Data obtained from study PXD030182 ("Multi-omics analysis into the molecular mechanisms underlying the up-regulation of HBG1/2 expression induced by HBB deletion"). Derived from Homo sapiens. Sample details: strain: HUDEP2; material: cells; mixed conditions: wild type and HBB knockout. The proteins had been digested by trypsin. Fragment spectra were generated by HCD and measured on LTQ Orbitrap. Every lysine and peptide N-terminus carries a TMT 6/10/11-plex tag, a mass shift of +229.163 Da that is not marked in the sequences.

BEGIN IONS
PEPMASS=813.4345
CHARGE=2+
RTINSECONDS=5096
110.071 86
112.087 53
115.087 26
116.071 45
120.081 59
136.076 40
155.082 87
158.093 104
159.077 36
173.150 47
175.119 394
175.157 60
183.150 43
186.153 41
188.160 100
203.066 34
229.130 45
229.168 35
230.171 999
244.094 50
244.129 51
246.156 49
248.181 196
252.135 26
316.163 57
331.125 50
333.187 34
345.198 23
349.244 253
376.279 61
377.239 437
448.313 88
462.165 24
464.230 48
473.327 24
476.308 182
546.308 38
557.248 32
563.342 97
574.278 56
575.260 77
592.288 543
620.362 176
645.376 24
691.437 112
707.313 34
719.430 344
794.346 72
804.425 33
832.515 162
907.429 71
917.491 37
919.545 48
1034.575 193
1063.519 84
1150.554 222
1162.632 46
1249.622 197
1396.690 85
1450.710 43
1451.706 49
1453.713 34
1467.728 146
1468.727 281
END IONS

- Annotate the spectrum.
  112.087 immonium R-NH3
120.081 immonium F
158.093 y1-NH3
159.077 internal SA
175.119 y1
203.066 internal SD
229.130 y2-NH3
230.171 whole tag
244.094 internal DQ
244.129 internal VSG
246.156 y2
316.163 y3-NH3
331.125 internal SDQ
333.187 y3
349.244 a1
377.239 b1
448.313 a2
462.165 internal SDQM
464.230 y4
476.308 b2
563.342 b3
574.278 y5-H2O
575.260 y5-NH3
592.288 y5
620.362 b4
691.437 a5
707.313 y6
719.430 b5
794.346 y7
804.425 p-H2O^2+
832.515 b6
907.429 y8
919.545 b7
1034.575 b8
1063.519 y10
1150.554 y11
1162.632 b9
1249.622 y12

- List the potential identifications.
  FVSGVLSDQMSAR
How sure: secure, 99%

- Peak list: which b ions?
  b1, b2, b3, b4, b5, b6, b7, b8 and b9.

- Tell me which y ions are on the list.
  y1, y2, y3, y4, y5, y6, y7, y8, y10, y11 and y12.

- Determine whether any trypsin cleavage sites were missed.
  Missed sites: 0.

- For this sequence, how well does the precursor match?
  That is an error of +6.1 ppm, since the calculated m/z is 813.4296.